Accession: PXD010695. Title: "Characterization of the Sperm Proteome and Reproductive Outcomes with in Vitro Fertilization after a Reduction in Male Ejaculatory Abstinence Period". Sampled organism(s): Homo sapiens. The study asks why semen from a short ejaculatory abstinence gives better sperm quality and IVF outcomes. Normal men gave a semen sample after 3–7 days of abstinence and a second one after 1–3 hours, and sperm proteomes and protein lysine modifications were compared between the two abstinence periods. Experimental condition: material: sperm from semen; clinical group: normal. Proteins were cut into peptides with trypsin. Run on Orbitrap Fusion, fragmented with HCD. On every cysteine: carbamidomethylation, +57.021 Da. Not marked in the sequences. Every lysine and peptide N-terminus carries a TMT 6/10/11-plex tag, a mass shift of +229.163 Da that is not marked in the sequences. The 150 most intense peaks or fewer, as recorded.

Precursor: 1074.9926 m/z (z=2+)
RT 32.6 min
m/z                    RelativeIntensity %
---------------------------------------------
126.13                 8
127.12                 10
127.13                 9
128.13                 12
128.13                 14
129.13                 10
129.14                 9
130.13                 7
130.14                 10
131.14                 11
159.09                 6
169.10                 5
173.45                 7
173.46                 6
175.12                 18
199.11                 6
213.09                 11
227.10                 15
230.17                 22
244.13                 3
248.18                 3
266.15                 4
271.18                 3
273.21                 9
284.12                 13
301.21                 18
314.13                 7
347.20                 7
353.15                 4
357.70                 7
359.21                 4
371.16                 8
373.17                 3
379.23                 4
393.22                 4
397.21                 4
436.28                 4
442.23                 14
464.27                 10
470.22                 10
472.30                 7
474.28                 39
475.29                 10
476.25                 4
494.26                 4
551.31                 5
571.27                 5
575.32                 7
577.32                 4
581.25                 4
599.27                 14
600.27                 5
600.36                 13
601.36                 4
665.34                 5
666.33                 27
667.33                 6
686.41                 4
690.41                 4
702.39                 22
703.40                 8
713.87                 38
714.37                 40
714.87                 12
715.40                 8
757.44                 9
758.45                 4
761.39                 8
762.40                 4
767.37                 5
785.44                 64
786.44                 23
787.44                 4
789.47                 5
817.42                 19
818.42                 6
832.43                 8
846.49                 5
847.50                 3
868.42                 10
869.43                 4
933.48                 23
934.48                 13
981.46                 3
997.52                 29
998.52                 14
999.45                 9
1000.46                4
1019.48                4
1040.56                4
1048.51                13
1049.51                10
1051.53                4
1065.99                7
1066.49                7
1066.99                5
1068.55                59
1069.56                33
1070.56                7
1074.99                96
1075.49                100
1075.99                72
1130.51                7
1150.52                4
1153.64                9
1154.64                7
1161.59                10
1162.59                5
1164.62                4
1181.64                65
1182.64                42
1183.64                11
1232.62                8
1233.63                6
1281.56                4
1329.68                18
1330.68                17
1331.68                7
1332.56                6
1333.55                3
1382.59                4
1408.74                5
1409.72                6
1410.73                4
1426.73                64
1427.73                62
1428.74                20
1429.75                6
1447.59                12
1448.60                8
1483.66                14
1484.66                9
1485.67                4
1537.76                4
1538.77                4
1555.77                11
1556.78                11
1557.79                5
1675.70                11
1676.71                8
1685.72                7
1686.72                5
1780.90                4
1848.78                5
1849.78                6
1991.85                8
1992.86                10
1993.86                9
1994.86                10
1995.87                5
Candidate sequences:
1) AYSDTTMMSDDIDWLR, 99%
Mods: only the fixed ones; Molecular formula: C89[13C]4H142N21[15N]O32S2; Cleavages seen: 12 of 15; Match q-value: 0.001; Protein: A-kinase anchor protein 4 (AKAP4, Q5JQC9); Organism: Homo sapiens; Order taken from the database: S9-D10, I12-D13, W14-L15
What each peak is: reporter ion (126.13) | reporter ion (127.12) | reporter ion (127.13) | reporter ion (128.13) | reporter ion (128.13) | reporter ion (129.13) | reporter ion (129.14) | reporter ion (130.13) | reporter ion (130.14) | reporter ion (131.14) | imm W (159.09) | y1 (175.12) | cleaved tag (230.17) | y2-NH3 (271.18) | a1 (273.21) | b1 (301.21) | a2 (436.28) | b2 (464.27) | y3 (474.28) | y3 M+1 (475.29) | b3 (551.31) | b4 (666.33) | b4 M+1 (667.33) | y5 (702.39) | y5 M+1 (703.40) | b5 (767.37) | y6 (817.42) | y6 M+1 (818.42) | b6 (868.42) | b6 M+1 (869.43) | b7-H2O (981.46) | y8 (1019.48) | prec-H2O 2+ (1065.99) | prec-H2O 2+ M+1 (1066.49) | prec-H2O 2+ M+2 (1066.99) | prec 2+ (1074.99) | prec 2+ M+1 (1075.49) | prec 2+ M+2 (1075.99) | b8 (1130.51) | y9 (1150.52) | y10 (1281.56) | b10 (1332.56) | b10 M+1 (1333.55) | b11 (1447.59) | b11 M+1 (1448.60) | y12 (1483.66) | y12 M+1 (1484.66) | y12 M+2 (1485.67) | b13 (1675.70) | b13 M+1 (1676.71) | y14 (1685.72) | y14 M+1 (1686.72) | y15 (1848.78) | y15 M+1 (1849.78)